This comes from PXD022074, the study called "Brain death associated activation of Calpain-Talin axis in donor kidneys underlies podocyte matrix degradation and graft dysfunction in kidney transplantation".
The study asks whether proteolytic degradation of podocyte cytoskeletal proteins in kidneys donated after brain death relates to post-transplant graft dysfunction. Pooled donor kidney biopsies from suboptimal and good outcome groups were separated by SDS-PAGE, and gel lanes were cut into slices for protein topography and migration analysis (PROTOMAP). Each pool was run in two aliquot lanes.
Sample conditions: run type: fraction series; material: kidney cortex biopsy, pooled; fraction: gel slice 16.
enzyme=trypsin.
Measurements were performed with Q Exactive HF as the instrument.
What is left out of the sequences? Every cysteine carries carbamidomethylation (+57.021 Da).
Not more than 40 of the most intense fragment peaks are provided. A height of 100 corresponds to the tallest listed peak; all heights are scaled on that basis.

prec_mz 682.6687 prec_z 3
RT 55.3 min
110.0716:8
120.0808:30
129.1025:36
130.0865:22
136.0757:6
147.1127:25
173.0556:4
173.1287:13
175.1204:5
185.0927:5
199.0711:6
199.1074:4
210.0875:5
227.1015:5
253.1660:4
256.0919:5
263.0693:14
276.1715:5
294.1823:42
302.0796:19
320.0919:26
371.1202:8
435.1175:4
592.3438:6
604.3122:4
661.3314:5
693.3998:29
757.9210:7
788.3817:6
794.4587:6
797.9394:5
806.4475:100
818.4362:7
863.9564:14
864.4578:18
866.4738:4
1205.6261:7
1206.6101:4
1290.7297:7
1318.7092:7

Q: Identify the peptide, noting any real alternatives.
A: DGM(+15.99)DPEGLLRQPEAGGIFK (99%)

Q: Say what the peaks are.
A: imm(F) = 120.0808; y1-18 = 129.1025; y1-17 = 130.0865; y1 = 147.1127; b2 = 173.0556; int(PE-28) = 199.1074; int(PE) = 227.1015; b3-64 = 256.0919; int(M(+15.99)D) = 263.0693; y2-18 = 276.1715; y2 = 294.1823; b3-18 = 302.0796; b3 = 320.0919; b4-64 = 371.1202; b4 = 435.1175; y6 = 592.3438; y13^2+ = 693.3998; y14^2+ = 757.9210; y15-17^2+ = 797.9394; y15^2+ = 806.4475; y8 = 818.4362; y16^2+ = 863.9564; y16^2+ M+1 = 864.4578

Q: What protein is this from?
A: Regucalcin (RGN, Q15493), residues 265 to 283.